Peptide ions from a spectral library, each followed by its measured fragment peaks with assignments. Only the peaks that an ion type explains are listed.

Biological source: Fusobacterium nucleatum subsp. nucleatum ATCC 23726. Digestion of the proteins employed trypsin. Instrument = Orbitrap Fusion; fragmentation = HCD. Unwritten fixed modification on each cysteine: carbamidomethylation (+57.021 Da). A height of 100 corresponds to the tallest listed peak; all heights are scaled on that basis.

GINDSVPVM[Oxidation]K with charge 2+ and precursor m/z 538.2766
129.103 11 y1-H2O
143.118 98 a2
147.113 7 y1
169.134 4 int VP-CO
171.113 22 b2
197.129 5 int VP
202.083 5 int ND-CO
230.078 15 int ND
230.151 9 y2-CH4SO
285.157 4 b3
294.150 27 y2
299.099 12 int NDS-H2O
317.112 5 int NDS
344.166 17 int PVM[Oxidation]
393.220 4 y3
426.272 51 y4-CH4SO
472.259 5 y4-H2O
490.271 100 y4
525.342 4 y5-CH4SO
589.339 12 y5
676.370 14 y6
791.392 8 y7
905.433 9 y8
Probability correct: 99%

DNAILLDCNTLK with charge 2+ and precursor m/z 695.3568
147.113 6 y1
199.180 5 int IL-CO
202.082 7 a2
212.067 7 b2-H2O
213.051 6 b2-NH3
227.176 4 int IL
230.078 100 b2
273.120 8 a3
283.104 5 b3-H2O
301.115 93 b3
361.246 5 y3
386.205 6 a4
397.177 4 b4-NH3
414.201 16 b4
475.290 7 y4
491.158 6 int DCNT
635.322 19 y5
750.349 25 y6
863.434 33 y7
959.493 5 y8-NH3
976.518 51 y8
1089.598 11 y9
Probability correct: 99%

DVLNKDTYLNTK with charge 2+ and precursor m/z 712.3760
129.102 43 y1-H2O
130.086 10 y1-NH3
136.075 12 imm. Y
147.112 21 y1
187.107 100 a2
215.103 75 b2
228.135 14 int LN
230.150 9 y2-H2O
243.145 13 int NK
248.161 41 y2
328.186 16 b3
345.180 17 y3-NH3
362.204 35 y3
475.286 22 y4
491.766 11 y8++
548.788 16 y9++
605.325 17 y10++
621.326 9 y5-NH3
638.352 15 y5
685.352 9 b6
703.864 7 precursor-NH3++
739.398 24 y6
836.410 9 y7-H2O
854.429 46 y7
949.480 8 b8
982.525 29 y8
1062.537 7 b9
1079.533 15 y9-NH3
1096.565 33 y9
1209.659 17 y10
Probability correct: 99%

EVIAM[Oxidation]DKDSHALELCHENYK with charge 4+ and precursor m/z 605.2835
157.134 15 int IA-CO
185.129 13 int IA
201.124 100 a2
211.107 16 b2-H2O
225.099 13 int SH
229.118 33 b2
310.176 13 y2
324.194 18 b3-H2O
345.667 12 y5++
424.222 13 y3
482.216 12 y7++
553.264 18 y4
603.289 15 y9++
620.298 21 y15+++
638.805 17 y10++
669.293 13 y16+++
690.328 36 y5
692.974 30 y17+++
808.364 15 y13++
850.362 28 y6
963.448 25 y7
1092.490 20 y8
1205.574 14 y9
Probability correct: 99%